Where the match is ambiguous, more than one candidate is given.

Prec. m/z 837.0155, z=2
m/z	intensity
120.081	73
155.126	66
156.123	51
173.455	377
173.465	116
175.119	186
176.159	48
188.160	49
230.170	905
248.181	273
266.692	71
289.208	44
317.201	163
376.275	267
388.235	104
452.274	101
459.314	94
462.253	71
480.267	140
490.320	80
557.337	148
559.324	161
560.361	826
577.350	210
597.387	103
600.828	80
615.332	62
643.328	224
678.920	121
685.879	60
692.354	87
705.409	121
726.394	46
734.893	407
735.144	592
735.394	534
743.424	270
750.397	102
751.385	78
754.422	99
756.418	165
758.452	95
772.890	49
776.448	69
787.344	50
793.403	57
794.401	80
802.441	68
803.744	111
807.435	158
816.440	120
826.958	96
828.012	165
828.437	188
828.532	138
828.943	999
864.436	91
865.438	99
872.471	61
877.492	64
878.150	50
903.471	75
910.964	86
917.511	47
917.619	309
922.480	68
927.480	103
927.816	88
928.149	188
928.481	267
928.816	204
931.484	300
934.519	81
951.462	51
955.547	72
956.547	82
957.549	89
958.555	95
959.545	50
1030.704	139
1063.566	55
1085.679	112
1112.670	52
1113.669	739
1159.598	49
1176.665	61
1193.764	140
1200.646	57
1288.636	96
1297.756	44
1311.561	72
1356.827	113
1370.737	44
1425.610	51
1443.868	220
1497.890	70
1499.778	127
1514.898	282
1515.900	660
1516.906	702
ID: [TMT6plex]-SYYLK[TMT6plex]PSK[TMT6plex] (very strong, 99%)
Chemical formula: C71[13C]12H132N13[15N]3O19 | Calculated monoisotopic mass: 1672.0168 Da | Precursor mass error: -0.2 ppm | Matched intensity: 31% | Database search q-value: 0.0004 | Protein: Protein NipSnap homolog 3A (NIPSNAP3A, Q9UFN0) | Taxon: Homo sapiens | Precursor neutral mass: 1672.016 Da
Ions assigned:
- 376.28: y(1)
- 560.36: y(3)
- 917.62: y(4)
- 459.31: y(4)²⁺
- 1030.70: y(5)
- 1193.76: y(6)
- 597.39: y(6)²⁺
- 1356.83: y(7)
- 678.92: y(7)²⁺
- 317.20: b(1)
- 480.27: b(2)
- 643.33: b(3)
- 756.42: b(4)
- 1113.67: b(5)
- 557.34: b(5)²⁺
- 1297.76: b(7)
- 462.25: b(2)-H2O
- 289.21: a(1)
- 452.27: a(2)
- 615.33: a(3)
- 1085.68: a(5)
- 828.01: precursor-H2O²⁺
- 230.17: tag ion

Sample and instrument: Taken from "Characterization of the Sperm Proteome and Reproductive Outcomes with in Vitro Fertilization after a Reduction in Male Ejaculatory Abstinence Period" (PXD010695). Sample species: Homo sapiens. The sample: material: sperm from semen; clinical group: normal. Cleavage enzyme: trypsin. Spectra from Orbitrap Fusion, fragmentation method HCD.